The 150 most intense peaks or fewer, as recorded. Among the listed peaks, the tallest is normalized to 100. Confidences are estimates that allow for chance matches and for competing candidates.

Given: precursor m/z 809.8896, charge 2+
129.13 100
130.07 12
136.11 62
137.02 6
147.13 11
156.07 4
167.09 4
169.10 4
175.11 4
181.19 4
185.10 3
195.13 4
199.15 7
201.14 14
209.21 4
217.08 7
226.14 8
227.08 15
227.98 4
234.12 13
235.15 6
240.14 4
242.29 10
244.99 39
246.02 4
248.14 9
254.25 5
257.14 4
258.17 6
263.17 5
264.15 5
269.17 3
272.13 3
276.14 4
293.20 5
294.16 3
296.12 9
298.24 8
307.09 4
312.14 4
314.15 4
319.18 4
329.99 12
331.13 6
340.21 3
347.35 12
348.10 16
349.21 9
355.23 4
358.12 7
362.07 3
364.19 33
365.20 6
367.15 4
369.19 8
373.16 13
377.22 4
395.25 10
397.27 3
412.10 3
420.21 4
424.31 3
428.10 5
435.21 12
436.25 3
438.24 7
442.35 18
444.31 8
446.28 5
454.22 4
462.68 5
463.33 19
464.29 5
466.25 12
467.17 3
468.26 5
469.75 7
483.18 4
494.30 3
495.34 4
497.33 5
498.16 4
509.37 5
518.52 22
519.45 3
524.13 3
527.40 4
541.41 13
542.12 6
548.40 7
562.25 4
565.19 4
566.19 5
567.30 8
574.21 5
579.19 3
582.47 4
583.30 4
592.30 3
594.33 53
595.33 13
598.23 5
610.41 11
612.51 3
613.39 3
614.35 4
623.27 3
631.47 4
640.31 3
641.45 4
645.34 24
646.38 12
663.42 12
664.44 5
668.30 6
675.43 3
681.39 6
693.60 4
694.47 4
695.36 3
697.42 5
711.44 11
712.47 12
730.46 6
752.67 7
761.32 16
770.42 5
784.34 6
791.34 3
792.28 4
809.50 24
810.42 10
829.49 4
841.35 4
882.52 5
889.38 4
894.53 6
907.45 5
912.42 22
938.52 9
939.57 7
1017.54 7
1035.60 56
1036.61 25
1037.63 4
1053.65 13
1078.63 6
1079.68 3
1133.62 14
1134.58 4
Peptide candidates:
1. EDIKPPAEAKS[+79.9663]PEK - 99%
PTMs: phosphorylation on S11
Formula: C67H112N17O27P
Precursor error: -0.3 ppm
Intensity explained: 29%
From protein: Neurofilament heavy polypeptide (Nefh, P19246)
Species: Mus musculus
Order not shown by the fragments: E1-D2, P6-A9, K10-S11
Fragment assignments:
129.13 → y1-H2O
1035.60 → y10-H3PO4
244.99 → b2
518.52 → y10-H3PO4²⁺ or y9²⁺
442.35 → y4-H3PO4
227.08 → b2-H2O
1133.62 → y10
373.16 → y3
329.99 → a3
663.42 → b6-NH3
147.13 → y1
938.52 → y9-H3PO4
567.30 → y10²⁺
217.08 → a2
358.12 → b3
668.30 → y5
664.44 → b6-NH3 isotope
468.26 → b4-H2O
770.42 → y7-H3PO4
1134.58 → y10 isotope
276.14 → y2
583.30 → b5
641.45 → y6-H3PO4
340.21 → b3-H2O

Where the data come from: Origin (species): Mus musculus. MS instrument: Orbitrap Fusion Lumos. Fragments were measured at unit resolution, so match them within 0.5 m/z.